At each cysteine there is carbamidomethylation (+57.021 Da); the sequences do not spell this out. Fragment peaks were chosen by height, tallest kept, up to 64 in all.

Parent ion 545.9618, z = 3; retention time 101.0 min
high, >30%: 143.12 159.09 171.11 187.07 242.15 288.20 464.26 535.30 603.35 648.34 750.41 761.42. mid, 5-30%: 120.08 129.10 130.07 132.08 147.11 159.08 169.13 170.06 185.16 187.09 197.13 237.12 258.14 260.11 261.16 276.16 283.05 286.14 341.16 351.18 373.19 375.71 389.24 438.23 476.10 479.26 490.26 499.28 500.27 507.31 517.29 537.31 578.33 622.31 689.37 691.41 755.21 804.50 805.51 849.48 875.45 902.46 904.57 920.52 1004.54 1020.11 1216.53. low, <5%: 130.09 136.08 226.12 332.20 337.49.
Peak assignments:
ion	m/z
y1 +K	147.11
y2 +E	276.16
y3 +L	389.24
y4 +Q	517.29
y5 +M	648.34
y6 +L	761.42
b3 +NVH	351.18
b4 +L	464.26
b5 +A	535.30
b7 +PG	689.37
b8 +W	875.45
b8^2	438.23
y1-H2O	129.10
y1-NH3	130.09
y2-H2O	258.14
y4-NH3	500.27
a5	507.31
internal APG	226.12
internal PGW	341.16
internal LMQ	373.19
imm. W	159.09
Candidates, best first:
  NVHLAPGWLMQLEK (prob. 0.99)
Error: +2.0 ppm | Cleavages seen: 10 of 13 | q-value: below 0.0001 | Order taken from the database: N1-H3, P6-G7
Probably co-isolated: DAVLLVFANK, 2+, precursor 545.32. Ions: b2 187.07, y2 261.16, b3 286.14, y3 332.20, y4 479.26, y5 578.33, y6 691.41, y7 804.50

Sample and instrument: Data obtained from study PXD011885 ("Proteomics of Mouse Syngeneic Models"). Organism: Mus musculus. Experimental condition: strain: CT26; tumor type: colorectal cancer; extract: membrane-enriched fraction. Protease for the digest: trypsin. Precursors were fragmented using HCD; instrument: Q Exactive.